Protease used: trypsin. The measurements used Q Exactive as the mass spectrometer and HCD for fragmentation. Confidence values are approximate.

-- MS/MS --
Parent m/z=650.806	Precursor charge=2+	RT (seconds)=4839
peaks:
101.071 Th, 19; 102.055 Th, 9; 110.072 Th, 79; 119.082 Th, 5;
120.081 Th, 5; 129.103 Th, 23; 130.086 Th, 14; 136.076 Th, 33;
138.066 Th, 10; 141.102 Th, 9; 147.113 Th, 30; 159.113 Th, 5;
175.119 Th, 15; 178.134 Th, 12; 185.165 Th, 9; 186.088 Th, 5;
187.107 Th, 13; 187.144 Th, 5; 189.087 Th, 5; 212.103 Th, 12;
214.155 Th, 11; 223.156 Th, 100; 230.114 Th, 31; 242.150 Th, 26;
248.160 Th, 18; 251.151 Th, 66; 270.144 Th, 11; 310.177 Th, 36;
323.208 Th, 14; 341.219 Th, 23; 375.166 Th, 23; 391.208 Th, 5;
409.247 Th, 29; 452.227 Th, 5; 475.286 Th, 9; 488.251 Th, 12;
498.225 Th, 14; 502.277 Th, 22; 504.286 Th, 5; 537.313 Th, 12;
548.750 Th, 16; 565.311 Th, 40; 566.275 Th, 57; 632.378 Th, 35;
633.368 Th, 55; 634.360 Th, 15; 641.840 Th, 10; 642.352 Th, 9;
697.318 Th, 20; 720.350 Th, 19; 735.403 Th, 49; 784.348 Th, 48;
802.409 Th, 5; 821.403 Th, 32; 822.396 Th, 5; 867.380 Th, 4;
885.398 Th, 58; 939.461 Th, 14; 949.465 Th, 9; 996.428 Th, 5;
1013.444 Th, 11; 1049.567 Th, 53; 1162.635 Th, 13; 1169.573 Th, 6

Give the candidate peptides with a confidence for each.
VSTQTSMPM[+15.9949]FR
Estimated confidence: 99%

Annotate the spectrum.
101.071 → imm(Q)
120.081 → imm(F)
159.113 → a2
175.119 → y1
187.107 → b2
270.144 → b3-H2O
498.225 → y8-H2O²⁺
502.277 → y4-CH4SO
548.750 → y9-H2O²⁺
566.275 → y4
697.318 → y5
720.350 → y6-CH4SO
784.348 → y6
867.380 → y7-H2O
885.398 → y7
996.428 → y8-NH3